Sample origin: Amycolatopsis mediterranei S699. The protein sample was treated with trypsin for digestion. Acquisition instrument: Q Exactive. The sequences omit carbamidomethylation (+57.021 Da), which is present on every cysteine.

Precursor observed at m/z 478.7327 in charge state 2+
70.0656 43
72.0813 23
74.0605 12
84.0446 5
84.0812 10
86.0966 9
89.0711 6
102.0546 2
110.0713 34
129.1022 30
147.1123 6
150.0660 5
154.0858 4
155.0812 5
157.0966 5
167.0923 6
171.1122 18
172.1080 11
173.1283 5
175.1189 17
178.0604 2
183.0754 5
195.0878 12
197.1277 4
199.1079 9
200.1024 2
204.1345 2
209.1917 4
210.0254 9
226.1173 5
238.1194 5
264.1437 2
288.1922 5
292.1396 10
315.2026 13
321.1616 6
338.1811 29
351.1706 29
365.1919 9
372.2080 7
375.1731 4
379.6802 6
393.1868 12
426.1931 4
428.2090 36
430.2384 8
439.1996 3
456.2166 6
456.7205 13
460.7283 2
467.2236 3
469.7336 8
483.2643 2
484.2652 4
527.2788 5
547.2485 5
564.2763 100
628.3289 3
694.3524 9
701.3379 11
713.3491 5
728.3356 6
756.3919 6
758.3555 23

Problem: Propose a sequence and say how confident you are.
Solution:
* TPGHPEYR	secure

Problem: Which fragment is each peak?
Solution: Imm-P 70.0656, a1 74.0605, Imm-E-H2O 84.0446, Imm-E 102.0546, Imm-H 110.0713, internal PG 155.0812, internal GH-CO 167.0923, a2 171.1122, y1 175.1189, internal GH 195.0878, b2 199.1079, b3-H2O 238.1194, internal PGH 292.1396, y2 338.1811, y5(2+) 351.1706, a4 365.1919, b4-H2O 375.1731, y6(2+) 379.6802, b4 393.1868, y7(2+) 428.2090, y3 467.2236, y4-NH3 547.2485, y4 564.2763, y5 701.3379, y6 758.3555

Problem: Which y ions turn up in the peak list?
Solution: y1, y2, y3, y4, y5, y6 and y7.

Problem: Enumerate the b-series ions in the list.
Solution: b2 and b4.

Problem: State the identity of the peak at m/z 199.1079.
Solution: The signal at m/z 199.1079 is annotated b2: the first 2 residues (TP), charge 1+.

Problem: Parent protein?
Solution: Transketolase (RAM_14275, A0A9R0NVE1), residues 119 to 126.